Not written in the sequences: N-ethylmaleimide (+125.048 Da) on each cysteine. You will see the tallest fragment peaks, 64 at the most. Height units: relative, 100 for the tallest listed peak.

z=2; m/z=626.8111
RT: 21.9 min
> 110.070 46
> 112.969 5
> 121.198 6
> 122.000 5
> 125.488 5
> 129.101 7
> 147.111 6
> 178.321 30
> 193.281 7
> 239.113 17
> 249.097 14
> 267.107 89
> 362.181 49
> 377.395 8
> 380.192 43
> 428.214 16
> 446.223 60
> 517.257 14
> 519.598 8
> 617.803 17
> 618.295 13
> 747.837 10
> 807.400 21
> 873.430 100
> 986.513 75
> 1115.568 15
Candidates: {"HELPTSAAPSDK": "99%"}
Modifications: none
Molecular formula: C53H85N15O20
Theoretical neutral mass: 1251.6095 Da
Error: -1.5 ppm
Residues the ladder does not order: P4-A7, P9-D11
Ion assignments:
873.430 y9
267.107 b2
986.513 y10
446.223 y4
362.181 b3-H2O
110.070 H immonium
380.192 b3
807.400 b8
239.113 a2
617.803 p-H2O++
428.214 y4-H2O
1115.568 y11
249.097 b2-H2O
517.257 y5
618.295 p-NH3++
129.101 y1-H2O
147.111 y1

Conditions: Species listed for the study: Yarrowia lipolytica and Rhodotorula toruloides. Sample details: strain: IFO0880; material: cells; method: label-free data-dependent acquisition, Orbitrap Fusion Lumos. The digesting enzyme was trypsin. Peptides were fragmented with HCD.